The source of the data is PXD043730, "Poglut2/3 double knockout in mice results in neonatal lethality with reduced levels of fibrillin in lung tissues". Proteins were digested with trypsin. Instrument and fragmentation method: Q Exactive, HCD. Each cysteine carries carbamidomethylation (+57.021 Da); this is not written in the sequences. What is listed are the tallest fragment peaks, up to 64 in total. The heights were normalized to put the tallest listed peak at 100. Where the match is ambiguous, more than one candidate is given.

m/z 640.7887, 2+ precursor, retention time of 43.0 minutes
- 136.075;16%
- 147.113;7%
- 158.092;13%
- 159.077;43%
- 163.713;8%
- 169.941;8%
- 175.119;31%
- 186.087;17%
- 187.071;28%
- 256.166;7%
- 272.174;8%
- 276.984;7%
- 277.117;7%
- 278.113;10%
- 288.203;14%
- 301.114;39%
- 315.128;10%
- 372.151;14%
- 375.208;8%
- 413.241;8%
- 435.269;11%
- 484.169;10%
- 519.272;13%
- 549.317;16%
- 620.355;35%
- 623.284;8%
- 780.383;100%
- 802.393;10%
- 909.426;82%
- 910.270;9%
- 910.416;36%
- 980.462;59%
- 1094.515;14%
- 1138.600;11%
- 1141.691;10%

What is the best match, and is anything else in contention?
DANAECANFIR 99%

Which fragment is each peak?
780.383: y(6)+, 909.426: y(7)+, 980.462: y(8)+, 159.077: a(2)+, 301.114: b(3)+, 620.355: y(5)+, 175.119: y(1)+, 187.071: b(2)+, 186.087: internal AN, 549.317: y(4)+, 1094.515: y(9)+, 372.151: b(4)+, 288.203: y(2)+, 158.092: y(1)-NH3+, 435.269: y(3)+, 315.128: internal NAE, 484.169: b(5)-NH3+

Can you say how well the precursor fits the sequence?
m/z calculated: 640.7880. Resulting error: +1.0 ppm.

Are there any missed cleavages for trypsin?
Missed cleavages: none.

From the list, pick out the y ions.
y1, y2, y3, y4, y5, y6, y7, y8 and y9.

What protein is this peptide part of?
Semaphorin-3D (Sema3d, Q8BH34), residues 123 to 133.